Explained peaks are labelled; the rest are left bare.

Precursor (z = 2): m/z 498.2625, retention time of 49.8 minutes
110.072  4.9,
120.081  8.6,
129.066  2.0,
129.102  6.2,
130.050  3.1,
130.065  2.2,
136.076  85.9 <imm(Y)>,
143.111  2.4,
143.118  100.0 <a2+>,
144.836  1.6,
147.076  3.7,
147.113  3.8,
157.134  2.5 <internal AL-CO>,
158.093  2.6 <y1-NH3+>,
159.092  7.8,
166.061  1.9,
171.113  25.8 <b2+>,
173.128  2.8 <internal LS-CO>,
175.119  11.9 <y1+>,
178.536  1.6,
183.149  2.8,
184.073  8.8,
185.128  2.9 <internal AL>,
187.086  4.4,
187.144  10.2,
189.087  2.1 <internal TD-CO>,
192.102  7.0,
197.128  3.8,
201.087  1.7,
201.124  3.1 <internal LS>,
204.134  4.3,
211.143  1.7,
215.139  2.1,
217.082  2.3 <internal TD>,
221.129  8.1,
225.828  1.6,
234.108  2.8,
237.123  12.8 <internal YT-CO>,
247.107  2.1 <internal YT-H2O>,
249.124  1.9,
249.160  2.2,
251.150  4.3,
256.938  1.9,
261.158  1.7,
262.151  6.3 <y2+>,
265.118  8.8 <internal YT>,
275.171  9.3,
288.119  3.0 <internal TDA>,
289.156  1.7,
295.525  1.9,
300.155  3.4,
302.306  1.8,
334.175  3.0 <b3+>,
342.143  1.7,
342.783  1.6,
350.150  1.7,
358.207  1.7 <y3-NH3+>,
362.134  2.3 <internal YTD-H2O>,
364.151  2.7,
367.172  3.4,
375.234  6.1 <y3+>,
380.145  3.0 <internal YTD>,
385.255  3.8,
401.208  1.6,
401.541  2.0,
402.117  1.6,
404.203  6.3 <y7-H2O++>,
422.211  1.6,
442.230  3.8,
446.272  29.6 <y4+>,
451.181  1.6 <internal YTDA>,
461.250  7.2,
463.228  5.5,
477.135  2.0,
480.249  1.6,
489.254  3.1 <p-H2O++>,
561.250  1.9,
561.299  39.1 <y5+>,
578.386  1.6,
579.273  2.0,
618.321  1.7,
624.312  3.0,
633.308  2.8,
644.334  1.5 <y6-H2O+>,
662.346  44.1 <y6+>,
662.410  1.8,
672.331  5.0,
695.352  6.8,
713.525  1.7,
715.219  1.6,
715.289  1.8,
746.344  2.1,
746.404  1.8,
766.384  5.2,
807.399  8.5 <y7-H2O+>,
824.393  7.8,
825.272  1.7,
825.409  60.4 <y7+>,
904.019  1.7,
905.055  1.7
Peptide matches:
#1 GIYTDALSR, probability 0.99
Calculated mass: 994.5084 Da; Mass error: +2.1 ppm; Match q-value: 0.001; Protein: V-type proton ATPase catalytic subunit A (A0A0F7SJ71); Protein's organism: Phaffia rhodozyma; Precursor neutral mass: 994.510 Da
Likely interfering peptide: AVEAYWAGK, 2+, precursor 497.75. Ions: y1+ 147.113, y2+ 204.134, y3+ 275.171, b3+ 300.155, y4+ 461.250, y5+ 624.312, y6+ 695.352, y7+ 824.393

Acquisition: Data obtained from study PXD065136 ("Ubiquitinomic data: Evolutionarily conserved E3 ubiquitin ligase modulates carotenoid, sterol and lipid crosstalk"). Sample from Phaffia rhodozyma. Sample details: strain: CBS 6938; genotype: wild type; material: cells; time: 12 h culture; extract: K-ε-GG ubiquitin remnant peptide enrichment. Proteins were proteolysed with trypsin. The mass spectrometer used was Q Exactive HF-X, with HCD as the fragmentation method.